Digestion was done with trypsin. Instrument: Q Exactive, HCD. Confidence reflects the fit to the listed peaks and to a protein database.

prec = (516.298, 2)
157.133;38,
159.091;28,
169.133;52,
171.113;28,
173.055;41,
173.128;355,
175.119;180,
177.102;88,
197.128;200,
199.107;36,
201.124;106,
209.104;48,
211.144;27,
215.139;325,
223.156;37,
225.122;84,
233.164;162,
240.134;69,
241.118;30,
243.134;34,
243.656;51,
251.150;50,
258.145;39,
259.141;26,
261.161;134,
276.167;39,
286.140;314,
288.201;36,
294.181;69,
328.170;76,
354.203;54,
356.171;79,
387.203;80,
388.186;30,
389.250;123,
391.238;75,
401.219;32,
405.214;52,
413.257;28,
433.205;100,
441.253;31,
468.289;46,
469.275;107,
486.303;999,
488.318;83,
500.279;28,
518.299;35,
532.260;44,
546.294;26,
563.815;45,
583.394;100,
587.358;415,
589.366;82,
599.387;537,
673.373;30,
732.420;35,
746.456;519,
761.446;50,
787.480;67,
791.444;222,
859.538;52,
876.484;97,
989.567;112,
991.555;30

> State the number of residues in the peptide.
Its length is 9 residues.

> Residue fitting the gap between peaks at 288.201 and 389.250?
They sit 101.049 apart, and that matches threonine (T) (residue mass 101.048).

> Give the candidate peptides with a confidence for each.
GDLFLPTLR (prob. 0.99)

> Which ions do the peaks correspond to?
171.11 is internal PT-CO; 173.06 is b2; 175.12 is y1; 197.13 is internal TL-H2O; 199.11 is internal PT; 211.14 is internal LP; 215.14 is internal TL; 233.16 is internal LF-CO; 243.66 is y4++; 258.15 is a3; 261.16 is internal LF; 286.14 is b3; 288.20 is y2; 389.25 is y3; 405.21 is a4; 433.21 is b4; 468.29 is y4-H2O; 469.28 is y4-NH3; 486.30 is y4; 518.30 is a5; 546.29 is b5; 599.39 is y5; 746.46 is y6; 859.54 is y7